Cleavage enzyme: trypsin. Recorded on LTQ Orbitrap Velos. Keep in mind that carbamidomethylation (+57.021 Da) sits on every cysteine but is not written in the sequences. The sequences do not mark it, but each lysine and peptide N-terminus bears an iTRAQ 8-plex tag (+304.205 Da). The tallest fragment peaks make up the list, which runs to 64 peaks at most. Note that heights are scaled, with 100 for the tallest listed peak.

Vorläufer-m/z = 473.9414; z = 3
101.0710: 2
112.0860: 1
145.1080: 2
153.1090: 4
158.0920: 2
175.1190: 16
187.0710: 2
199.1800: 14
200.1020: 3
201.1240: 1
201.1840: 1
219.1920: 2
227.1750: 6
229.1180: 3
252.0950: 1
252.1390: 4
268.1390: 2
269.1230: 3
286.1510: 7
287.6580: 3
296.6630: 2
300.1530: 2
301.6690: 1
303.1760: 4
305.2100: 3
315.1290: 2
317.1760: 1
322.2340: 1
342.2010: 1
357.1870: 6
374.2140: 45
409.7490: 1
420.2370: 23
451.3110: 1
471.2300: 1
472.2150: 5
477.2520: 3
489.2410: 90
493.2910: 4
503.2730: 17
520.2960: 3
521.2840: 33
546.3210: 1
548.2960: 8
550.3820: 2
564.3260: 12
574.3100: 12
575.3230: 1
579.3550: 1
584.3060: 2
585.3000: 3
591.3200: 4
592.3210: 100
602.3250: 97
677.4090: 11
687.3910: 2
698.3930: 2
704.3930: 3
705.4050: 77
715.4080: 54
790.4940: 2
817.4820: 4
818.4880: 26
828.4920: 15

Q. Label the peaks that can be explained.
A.
175.1190	y(1) +R
303.1760	y(2) +Q
374.2140	y(3) +A
489.2410	y(4) +D
602.3250	y(5) +I
301.6690	y(5)++
715.4080	y(6) +L
828.4920	y(7) +L
420.2370	b(1) +D
521.2840	b(2) +T
592.3210	b(3) +A
705.4050	b(4) +L
818.4880	b(5) +L
158.0920	y(1)-NH3
286.1510	y(2)-NH3
357.1870	y(3)-NH3
471.2300	y(4)-H2O
472.2150	y(4)-NH3
584.3060	y(5)-H2O
585.3000	y(5)-NH3
698.3930	y(6)-NH3
503.2730	b(2)-H2O
574.3100	b(3)-H2O
687.3910	b(4)-H2O
493.2910	a(2)
564.3260	a(3)
677.4090	a(4)
790.4940	a(5)
187.0710	internal DA
199.1800	internal LL-CO
200.1020	internal AQ
201.1240	internal ID-CO
227.1750	internal LL
229.1180	internal ID
300.1530	internal IDA
315.1290	internal DAQ
342.2010	internal LID
101.0710	imm. Q
112.0860	imm. R-NH3
305.2100	tag ion

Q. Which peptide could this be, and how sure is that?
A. DTALLIDAQR (0.99)

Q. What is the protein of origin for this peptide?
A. Gfo/Idh/MocA-like oxidoreductase N-terminal domain-containing protein (PHATRDRAFT_49287, B7GA38), residues 509 to 518.